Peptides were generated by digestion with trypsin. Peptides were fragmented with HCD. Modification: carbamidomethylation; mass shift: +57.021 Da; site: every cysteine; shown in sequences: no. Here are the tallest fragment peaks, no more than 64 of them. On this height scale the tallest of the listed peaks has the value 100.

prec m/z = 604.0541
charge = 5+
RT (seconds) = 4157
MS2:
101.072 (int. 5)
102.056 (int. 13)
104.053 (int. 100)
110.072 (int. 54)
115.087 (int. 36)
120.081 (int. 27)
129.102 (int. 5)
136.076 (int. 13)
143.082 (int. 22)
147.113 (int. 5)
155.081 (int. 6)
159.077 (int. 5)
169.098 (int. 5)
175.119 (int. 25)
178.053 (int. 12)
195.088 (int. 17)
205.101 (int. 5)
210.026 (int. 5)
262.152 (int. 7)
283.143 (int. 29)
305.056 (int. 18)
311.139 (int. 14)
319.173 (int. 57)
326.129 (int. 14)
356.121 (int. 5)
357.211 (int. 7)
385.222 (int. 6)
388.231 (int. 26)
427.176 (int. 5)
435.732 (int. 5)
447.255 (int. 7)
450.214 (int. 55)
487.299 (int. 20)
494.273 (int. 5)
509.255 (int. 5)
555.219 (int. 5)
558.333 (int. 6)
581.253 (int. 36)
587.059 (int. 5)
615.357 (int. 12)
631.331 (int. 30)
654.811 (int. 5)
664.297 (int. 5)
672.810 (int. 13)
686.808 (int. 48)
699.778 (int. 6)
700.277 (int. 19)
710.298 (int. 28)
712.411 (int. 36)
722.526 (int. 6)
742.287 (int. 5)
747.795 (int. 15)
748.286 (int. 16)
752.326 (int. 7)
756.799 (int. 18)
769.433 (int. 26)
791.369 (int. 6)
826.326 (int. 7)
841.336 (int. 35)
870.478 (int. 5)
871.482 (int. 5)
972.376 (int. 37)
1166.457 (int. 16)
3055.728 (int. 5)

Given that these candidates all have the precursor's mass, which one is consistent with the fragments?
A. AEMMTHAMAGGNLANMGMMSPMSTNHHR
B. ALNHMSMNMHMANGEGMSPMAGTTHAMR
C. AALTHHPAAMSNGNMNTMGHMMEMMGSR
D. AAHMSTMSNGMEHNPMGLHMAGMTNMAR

C - AALTHHPAAMSNGNMNTMGHMMEMMGSR. How many b and y ions match? 1 for A, 1 for B, 17 for C and 2 for D.

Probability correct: 90%
Fragment annotation: 102.06 -> immonium E, 104.05 -> immonium M, 110.07 -> immonium H, 115.09 -> a2, 143.08 -> b2, 169.10 -> internal PA, 175.12 -> y1, 195.09 -> internal GH, 262.15 -> y2, 319.17 -> y3, 326.13 -> internal MGH, 357.21 -> b4, 427.18 -> internal TMGH, 435.73 -> b9²⁺, 450.21 -> y4, 494.27 -> b5, 555.22 -> y9²⁺, 581.25 -> y5, 631.33 -> b6, 699.78 -> y12²⁺, 710.30 -> y6, 747.80 -> y13-H2O²⁺, 748.29 -> y13-NH3²⁺, 756.80 -> y13²⁺, 841.34 -> y7, 972.38 -> y8, 1166.46 -> y10